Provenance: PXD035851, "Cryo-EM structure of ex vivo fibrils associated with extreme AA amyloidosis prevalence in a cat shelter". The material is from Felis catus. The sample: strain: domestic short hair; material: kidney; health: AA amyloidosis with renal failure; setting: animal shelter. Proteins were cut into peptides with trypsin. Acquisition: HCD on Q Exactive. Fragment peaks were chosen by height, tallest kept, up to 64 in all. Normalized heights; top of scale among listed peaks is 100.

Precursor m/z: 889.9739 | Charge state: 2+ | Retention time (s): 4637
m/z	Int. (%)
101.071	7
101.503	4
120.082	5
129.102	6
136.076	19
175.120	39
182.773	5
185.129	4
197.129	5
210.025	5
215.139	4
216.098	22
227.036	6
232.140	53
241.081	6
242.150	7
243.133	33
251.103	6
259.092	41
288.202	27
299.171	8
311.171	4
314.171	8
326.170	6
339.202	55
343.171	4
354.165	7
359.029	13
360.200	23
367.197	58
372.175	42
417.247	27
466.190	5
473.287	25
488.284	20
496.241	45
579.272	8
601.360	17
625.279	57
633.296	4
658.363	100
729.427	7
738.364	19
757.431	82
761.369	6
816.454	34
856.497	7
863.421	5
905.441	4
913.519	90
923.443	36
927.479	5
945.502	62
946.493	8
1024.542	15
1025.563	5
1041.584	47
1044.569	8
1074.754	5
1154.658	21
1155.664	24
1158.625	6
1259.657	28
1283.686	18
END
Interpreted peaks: 175.120 -> y1 +R, 232.140 -> y2 +G, 360.200 -> y3 +Q, 473.287 -> y4 +L, 658.363 -> y6 +GQ, 757.431 -> y7 +V, 856.497 -> y8 +V, 913.519 -> y9 +G, 1041.584 -> y10 +Q, 1154.658 -> y11 +L, 1283.686 -> y12 +E, 367.197 -> b4, 496.241 -> b5 +E, 625.279 -> b6 +E, 738.364 -> b7 +L, 923.443 -> b9 +QG, 343.171 -> y3-NH3, 1024.542 -> y10-NH3, 905.441 -> b9-H2O, 339.202 -> a4, 185.129 -> internal AL, 215.139 -> internal LE-CO, 241.081 -> internal EE-H2O, 242.150 -> internal LQ, 243.133 -> internal LE, 259.092 -> internal EE, 299.171 -> internal LQG, 314.171 -> internal ALE, 354.165 -> internal LEE-H2O, 372.175 -> internal LEE, 101.071 -> Q immonium, 1155.664 -> y11 M+1
Rank 1: [Gln->pyro-Glu]-QAALEELQGVVGQLQGR [99%]
PTMs: cyclisation to pyroglutamate on the N-terminus; Calculated mass: 1777.9323 Da; Share of listed intensity explained: 72%; Measured neutral mass: 1777.933 Da